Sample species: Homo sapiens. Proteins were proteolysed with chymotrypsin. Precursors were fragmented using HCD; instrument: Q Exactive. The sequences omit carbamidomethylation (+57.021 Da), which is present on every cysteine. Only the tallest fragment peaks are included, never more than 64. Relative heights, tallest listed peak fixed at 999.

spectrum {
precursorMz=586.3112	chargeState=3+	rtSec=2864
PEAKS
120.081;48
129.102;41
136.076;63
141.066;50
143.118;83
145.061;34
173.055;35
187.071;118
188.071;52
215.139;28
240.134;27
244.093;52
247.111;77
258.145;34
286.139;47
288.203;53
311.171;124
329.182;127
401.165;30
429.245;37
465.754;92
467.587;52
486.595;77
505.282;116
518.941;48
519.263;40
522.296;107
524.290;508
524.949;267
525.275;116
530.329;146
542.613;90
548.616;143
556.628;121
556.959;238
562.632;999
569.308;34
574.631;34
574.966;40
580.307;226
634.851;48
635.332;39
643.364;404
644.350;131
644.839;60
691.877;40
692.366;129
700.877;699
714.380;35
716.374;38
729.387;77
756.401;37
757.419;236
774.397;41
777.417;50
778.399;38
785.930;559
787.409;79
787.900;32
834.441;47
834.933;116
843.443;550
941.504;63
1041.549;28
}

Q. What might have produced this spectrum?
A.
1. AN(deam)GLDNKLREDLERL (firm, 99%)

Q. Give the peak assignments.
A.
288.203	y2
530.329	y4
774.397	y6
465.754	y7 2+
522.296	y8 2+
643.364	y10 2+
700.877	y11 2+
757.419	y12 2+
505.282	y12 3+
785.930	y13 2+
524.290	y13 3+
843.443	y14 2+
562.632	y14 3+
187.071	b2
244.093	b3
634.851	y10-NH3 2+
691.877	y11-H2O 2+
692.366	y11-NH3 2+
777.417	y13-NH3 2+
834.441	y14-H2O 2+
834.933	y14-NH3 2+
580.307	prec-H2O 3+
145.061	internal-N(deam)G-CO
173.055	internal-N(deam)G
286.139	internal-N(deam)GL
401.165	internal-N(deam)GLD